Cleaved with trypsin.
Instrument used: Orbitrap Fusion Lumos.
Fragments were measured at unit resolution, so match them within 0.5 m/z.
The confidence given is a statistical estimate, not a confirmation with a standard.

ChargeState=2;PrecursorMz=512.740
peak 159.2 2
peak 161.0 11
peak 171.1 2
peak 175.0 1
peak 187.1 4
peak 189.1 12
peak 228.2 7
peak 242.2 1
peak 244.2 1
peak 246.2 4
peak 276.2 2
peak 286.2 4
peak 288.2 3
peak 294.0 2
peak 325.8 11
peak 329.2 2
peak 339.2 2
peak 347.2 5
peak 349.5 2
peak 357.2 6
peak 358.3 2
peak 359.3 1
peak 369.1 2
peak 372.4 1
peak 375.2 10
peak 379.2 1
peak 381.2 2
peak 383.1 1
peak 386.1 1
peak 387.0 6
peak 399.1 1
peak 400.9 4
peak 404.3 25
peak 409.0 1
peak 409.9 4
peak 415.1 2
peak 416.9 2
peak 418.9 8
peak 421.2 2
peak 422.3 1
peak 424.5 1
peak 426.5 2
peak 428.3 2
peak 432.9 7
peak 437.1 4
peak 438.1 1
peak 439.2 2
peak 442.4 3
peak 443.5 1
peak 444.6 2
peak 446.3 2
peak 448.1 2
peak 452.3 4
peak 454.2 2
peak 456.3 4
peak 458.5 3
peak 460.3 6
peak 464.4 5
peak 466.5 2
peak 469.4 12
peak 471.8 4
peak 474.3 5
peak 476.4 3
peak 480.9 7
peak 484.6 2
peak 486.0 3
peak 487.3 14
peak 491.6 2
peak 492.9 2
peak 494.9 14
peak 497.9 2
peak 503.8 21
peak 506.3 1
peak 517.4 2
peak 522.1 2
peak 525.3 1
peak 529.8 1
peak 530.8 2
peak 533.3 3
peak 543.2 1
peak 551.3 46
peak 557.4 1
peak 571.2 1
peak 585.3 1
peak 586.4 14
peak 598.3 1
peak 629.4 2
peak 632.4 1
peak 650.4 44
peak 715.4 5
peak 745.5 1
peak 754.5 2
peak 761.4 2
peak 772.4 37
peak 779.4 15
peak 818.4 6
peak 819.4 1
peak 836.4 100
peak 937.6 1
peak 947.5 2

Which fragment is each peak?
y8 (836.4), y5 (551.3), y6 (650.4), y4 (404.3), p-H2O++ (503.8), y7 or b8 (779.4), y9++ (469.4), b2 (189.1), a2 (161.0), y6++ (325.8), b4 (375.2), b4-H2O (357.2), y8-H2O (818.4), b5 (474.3), b5-H2O (456.3), y5-H2O (533.3), b2-H2O (171.1), a5 (446.3), b4-H2O 13C (358.3), y8-H2O 13C (819.4)

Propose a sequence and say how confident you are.
STGEVM(+15.99)GTAR, probability 99%

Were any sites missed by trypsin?
Missed sites: 0.

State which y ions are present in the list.
y4, y5, y6, y8 and y9.